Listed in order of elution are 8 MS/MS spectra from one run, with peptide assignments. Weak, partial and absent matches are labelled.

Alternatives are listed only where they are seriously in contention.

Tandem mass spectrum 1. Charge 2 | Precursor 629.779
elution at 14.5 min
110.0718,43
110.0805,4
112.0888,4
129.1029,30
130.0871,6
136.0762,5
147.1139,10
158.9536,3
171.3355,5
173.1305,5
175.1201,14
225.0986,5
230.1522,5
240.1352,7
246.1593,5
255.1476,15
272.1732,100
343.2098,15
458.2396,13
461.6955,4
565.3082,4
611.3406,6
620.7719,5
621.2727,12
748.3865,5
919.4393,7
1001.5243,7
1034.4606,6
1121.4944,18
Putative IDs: no reliable match

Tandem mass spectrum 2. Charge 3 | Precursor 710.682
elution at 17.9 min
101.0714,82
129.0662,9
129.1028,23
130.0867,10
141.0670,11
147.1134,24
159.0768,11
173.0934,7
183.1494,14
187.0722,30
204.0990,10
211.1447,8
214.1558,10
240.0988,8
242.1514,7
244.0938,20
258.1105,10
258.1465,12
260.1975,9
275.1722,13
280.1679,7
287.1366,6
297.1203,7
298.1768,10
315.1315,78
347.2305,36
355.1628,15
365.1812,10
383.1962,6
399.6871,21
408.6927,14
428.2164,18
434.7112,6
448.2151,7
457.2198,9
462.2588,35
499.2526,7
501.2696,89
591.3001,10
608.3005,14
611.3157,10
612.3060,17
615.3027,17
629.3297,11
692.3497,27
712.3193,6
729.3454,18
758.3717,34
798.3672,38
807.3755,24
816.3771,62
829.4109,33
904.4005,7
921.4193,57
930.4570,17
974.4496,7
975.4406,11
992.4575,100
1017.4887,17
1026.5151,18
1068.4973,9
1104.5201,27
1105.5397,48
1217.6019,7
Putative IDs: none found

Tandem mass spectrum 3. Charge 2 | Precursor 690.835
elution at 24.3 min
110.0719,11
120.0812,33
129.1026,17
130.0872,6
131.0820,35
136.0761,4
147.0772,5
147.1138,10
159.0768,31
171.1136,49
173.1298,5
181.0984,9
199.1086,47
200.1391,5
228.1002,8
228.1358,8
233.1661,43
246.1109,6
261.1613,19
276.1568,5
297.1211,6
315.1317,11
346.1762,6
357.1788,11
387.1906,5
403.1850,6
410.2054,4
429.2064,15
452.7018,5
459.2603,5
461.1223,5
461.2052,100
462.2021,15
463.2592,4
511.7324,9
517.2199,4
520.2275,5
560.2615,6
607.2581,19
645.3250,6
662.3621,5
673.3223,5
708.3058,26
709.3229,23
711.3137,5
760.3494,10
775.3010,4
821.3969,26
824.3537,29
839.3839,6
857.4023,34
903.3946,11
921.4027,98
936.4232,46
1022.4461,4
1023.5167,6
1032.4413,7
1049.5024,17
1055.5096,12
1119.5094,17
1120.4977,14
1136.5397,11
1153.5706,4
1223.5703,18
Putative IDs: unknown
Part of the spectrum fits: SASSLDLTSDEEK/2 at m/z 691.32, with y1 147.11, b2 159.08, b3 246.11, y2 276.16, y4 520.23, y5 607.26, y6 708.31, y9 1049.50, y11 1223.57

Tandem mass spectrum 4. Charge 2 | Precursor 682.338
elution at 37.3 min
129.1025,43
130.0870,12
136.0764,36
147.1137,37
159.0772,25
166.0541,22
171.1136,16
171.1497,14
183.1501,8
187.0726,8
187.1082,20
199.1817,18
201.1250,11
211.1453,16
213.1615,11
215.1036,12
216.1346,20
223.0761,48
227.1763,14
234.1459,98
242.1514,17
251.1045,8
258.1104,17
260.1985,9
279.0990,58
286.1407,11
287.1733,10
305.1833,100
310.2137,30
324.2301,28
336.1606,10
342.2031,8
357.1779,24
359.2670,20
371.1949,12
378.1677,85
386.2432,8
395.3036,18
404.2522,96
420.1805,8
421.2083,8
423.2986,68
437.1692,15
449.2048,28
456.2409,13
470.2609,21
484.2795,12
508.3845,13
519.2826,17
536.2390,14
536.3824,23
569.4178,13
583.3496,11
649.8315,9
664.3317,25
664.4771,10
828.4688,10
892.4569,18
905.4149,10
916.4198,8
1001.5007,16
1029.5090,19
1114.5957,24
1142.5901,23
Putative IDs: no peptide assigned

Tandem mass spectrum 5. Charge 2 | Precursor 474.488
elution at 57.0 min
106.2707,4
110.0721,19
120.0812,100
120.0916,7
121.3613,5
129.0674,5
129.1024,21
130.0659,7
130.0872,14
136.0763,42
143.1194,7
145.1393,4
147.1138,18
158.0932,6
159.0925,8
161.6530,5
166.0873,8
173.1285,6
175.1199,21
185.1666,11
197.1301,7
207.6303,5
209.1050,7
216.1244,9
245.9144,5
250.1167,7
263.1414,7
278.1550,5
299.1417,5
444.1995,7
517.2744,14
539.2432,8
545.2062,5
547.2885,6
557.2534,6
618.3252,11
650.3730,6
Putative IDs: no peptide assigned

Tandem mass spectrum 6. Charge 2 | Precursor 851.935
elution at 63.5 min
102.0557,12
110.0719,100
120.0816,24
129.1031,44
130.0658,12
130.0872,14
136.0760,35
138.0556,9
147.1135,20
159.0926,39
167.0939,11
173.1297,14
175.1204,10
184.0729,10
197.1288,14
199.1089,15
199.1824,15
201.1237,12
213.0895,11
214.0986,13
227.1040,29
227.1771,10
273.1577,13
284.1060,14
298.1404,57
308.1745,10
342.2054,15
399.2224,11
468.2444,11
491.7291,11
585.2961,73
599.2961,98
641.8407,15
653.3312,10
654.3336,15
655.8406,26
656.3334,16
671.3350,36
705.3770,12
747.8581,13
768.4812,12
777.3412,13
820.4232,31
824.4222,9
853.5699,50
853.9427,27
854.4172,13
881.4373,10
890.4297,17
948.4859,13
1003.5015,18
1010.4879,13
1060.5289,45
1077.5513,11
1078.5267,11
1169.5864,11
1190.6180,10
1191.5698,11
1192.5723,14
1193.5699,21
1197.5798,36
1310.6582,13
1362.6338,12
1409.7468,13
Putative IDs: no reliable match

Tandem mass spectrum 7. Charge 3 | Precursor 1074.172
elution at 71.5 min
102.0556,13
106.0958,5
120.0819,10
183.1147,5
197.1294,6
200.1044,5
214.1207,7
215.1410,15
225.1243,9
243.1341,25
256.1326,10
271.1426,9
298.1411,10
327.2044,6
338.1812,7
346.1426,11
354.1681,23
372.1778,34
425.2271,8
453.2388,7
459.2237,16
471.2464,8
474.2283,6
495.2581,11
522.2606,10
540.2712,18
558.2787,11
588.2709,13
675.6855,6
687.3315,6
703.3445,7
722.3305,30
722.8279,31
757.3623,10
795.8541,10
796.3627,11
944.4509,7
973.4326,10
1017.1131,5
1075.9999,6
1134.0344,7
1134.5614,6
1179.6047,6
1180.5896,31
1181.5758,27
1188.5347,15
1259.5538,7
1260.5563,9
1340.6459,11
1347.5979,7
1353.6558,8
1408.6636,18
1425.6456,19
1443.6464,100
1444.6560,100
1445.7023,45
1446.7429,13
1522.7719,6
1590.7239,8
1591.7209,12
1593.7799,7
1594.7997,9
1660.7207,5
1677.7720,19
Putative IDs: unidentified

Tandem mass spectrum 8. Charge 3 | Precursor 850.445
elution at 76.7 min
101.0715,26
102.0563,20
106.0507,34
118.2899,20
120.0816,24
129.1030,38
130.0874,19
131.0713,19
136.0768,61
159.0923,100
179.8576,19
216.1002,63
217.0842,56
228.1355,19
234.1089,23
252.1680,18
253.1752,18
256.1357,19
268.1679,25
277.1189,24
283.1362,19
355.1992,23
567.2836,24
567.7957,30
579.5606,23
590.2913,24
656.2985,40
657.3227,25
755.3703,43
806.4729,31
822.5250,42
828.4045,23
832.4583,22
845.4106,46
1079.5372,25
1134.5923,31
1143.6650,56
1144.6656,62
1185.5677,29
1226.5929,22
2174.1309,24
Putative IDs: no reliable match

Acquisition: The biological source of the sample is Saccharomyces cerevisiae. The study screens AMPylated (and phosphorylated) proteins in yeast mitochondria from wild-type cells and cells lacking the SelO-family AMPylase Fmp40. Percoll-purified mitochondria from both strains were analysed label-free, alongside Trx3-myc pull-downs from both backgrounds. A role for Atp16 serine 29 modification in ATP synthase coupling was then tested with point mutants. Percoll-gradient purified mitochondria from YPGlyA-grown cells, guanidine lysis, acetone precipitation, tryptic digestion; Evosep One with Orbitrap Exploris 480, DDA positive mode; searches include phosphoadenosine (HKSTY) and phosphorylation variable modifications. Recorded for this sample: material: mitochondria; genotype: fmp40 deletion; method: Orbitrap Exploris 480, DDA positive mode. The protein sample was treated with trypsin for digestion. Fragmentation | HCD.